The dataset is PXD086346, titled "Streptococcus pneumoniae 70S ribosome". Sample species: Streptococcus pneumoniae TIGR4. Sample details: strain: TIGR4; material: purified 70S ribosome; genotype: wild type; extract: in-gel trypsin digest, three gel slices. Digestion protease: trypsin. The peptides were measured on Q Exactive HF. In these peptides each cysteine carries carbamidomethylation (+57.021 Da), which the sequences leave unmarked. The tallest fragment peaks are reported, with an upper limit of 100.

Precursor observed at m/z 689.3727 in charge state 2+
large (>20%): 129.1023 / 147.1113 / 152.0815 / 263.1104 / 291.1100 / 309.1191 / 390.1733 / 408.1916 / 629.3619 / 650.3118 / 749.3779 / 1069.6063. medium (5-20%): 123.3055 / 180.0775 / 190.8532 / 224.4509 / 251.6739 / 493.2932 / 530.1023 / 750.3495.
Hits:
1. [+42.0106]-HEVLEVPASNIK: likely, 75%
Fragment annotation:
y1 147.1113
y6 629.3619
y10 1069.6063
b1 180.0775
b2 309.1191
b3 408.1916
b5 650.3118
b6 749.3779
y1-H2O 129.1023
b2-H2O 291.1100
b3-H2O 390.1733
a1 152.0815